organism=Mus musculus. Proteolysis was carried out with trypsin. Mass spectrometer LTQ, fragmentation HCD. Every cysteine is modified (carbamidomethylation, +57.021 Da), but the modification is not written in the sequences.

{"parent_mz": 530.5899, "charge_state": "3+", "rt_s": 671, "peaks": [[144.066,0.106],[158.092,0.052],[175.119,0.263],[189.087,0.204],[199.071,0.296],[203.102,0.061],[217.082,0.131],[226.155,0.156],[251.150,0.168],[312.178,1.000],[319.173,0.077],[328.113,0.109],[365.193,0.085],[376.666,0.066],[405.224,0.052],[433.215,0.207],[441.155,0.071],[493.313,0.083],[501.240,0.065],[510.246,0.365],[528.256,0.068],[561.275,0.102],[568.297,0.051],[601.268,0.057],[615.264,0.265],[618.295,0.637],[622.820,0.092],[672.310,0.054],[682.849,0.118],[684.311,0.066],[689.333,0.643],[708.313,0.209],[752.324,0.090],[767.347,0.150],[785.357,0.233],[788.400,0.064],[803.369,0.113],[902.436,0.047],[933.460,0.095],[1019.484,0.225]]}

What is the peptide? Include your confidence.
DTEPKPGLHGMDHR
Confidence: confident, 99%

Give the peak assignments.
175.119 is y1; 312.178 is y2; 615.264 is y5; 752.324 is y6; 376.666 is y6++; 1019.484 is y9; 510.246 is y9++; 622.820 is y11++; 217.082 is b2; 158.092 is y1-NH3; 501.240 is y9-H2O++; 199.071 is b2-H2O; 328.113 is b3-H2O; 189.087 is a2; 226.155 is int PK; 405.224 is int PGLH; 441.155 is int HGMD; 493.313 is int PKPGL
Another precursor seems to contribute: LHNYSSTVAGQNSGR/3 at m/z 530.93, with 251.150 is b2; 319.173 is y3; 365.193 is b3; 433.215 is y4; 528.256 is b4; 561.275 is y5; 618.295 is y6; 689.333 is y7; 788.400 is y8; 803.369 is b7; 902.436 is b8